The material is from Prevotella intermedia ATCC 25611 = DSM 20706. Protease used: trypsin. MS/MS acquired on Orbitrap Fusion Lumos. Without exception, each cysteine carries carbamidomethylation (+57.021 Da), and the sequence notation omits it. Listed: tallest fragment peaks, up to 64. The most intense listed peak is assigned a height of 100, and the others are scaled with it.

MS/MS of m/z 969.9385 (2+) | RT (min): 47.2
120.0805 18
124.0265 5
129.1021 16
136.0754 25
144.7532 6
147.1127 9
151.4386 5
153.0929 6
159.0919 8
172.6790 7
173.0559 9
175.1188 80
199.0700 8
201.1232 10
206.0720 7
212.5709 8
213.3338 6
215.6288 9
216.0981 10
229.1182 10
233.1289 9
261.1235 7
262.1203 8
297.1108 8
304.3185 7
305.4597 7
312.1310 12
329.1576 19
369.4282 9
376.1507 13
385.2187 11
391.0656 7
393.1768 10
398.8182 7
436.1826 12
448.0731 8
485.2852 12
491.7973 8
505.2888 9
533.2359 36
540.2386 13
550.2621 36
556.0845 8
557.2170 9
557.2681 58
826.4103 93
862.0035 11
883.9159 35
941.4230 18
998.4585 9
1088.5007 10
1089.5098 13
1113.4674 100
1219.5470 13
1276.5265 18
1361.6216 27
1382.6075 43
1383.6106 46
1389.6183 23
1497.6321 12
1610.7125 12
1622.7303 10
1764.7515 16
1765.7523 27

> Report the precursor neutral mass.
Neutral mass = 2 × (m/z − 1.00728) = 1937.862 Da.

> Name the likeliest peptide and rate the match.
1. GDRLDYMFDYLPYDR (99%)

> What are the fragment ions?
y1+ (175.12), y4+ (550.26), y6+ (826.41), y8+ (1088.50), y9+ (1219.55), y10+ (1382.61), y11+ (1497.63), y12+ (1610.71), y13++ (883.92), b2+ (173.06), b3+ (329.16), b5+ (557.27), b9+ (1113.47), b10+ (1276.53), b11+ (1389.62), b14+ (1764.75), y3-NH3+ (436.18), y4-NH3+ (533.24), b3-NH3+ (312.13), b5-NH3+ (540.24), a11+ (1361.62), int. LD-CO (201.12), int. LD (229.12), int. PY-CO (233.13), int. PY (261.12), int. PYD (376.15), int. DRL (385.22), F immonium (120.08), Y immonium (136.08), y8+ isotope (1089.51), y10+ isotope (1383.61), b14+ isotope (1765.75)

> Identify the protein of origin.
Right handed beta helix domain-containing protein (PIOMA14_I_1603, A0A0S3UKV2), residues 234 to 248 (shared; other genes: 13).